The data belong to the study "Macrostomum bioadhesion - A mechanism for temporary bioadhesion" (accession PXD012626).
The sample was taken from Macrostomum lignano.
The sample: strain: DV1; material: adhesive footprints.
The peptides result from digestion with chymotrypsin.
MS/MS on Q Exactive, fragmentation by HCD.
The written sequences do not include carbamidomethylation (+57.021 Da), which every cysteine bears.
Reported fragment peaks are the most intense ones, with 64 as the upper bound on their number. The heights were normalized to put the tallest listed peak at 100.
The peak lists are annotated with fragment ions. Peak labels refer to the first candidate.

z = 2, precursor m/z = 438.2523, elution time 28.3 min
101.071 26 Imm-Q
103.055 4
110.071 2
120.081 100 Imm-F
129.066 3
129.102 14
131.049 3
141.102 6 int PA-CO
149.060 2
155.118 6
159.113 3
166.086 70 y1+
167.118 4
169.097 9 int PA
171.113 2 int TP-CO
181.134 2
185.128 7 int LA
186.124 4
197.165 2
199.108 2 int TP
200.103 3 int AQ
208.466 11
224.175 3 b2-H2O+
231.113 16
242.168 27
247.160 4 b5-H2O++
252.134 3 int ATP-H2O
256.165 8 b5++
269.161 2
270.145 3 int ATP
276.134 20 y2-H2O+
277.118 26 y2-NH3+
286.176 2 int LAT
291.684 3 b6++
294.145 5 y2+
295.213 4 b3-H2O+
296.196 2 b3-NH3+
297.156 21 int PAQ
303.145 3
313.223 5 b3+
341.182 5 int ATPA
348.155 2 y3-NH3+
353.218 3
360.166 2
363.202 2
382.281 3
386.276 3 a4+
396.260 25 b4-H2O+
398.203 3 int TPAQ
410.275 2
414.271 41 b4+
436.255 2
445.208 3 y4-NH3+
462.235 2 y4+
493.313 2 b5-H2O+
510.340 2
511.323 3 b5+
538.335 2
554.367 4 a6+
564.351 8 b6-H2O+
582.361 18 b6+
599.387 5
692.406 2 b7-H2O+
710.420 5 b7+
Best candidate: KLATPAQF
Confidence in the match: 0.99
PTMs: none | Theoretical neutral mass: 874.4913 Da | Share of listed intensity explained: 78% | Cleavages seen: 5 of 7 | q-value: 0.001 | Organism: Bos taurus | Neutral mass: 874.490 Da | Residues whose order the peaks leave open: K1-A3